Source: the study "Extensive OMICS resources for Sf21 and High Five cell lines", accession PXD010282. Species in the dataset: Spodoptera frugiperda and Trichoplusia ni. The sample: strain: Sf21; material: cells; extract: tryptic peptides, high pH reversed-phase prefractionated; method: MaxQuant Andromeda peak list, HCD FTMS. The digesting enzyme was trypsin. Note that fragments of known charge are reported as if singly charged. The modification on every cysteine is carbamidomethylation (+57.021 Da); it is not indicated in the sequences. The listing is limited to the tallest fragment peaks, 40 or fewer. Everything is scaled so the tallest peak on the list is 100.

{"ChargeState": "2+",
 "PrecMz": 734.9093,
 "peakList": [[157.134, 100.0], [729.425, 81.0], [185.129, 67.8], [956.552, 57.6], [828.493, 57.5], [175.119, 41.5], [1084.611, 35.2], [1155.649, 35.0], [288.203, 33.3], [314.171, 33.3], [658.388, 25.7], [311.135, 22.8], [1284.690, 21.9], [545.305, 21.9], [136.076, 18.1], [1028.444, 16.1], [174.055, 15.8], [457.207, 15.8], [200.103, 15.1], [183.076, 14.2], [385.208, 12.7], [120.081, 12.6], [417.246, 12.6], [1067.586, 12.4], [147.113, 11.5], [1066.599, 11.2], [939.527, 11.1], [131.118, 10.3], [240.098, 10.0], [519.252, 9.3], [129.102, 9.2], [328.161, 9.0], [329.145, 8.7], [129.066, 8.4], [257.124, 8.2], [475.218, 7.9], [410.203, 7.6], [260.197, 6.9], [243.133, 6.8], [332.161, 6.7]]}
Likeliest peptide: AIEAQQVALQEIR
Conf.: 99%
Other candidates: none close
Theoretical neutral mass: 1467.8045 Da | Matched intensity: 82%
Peak assignments:
157.134  a2
175.119  y1
185.129  b2
200.103  internal AQ
243.133  internal IE
257.124  internal QQ
288.203  y2
311.135  internal EAQ-H2O
314.171  b3
328.161  internal AQQ
329.145  internal EAQ
385.208  b4
417.246  y3
457.207  internal EAQQ
545.305  y4
658.388  y5
729.425  y6
828.493  y7
939.527  y8-NH3
956.552  y8
1066.599  y9-H2O
1067.586  y9-NH3
1084.611  y9
1155.649  y10
1284.690  y11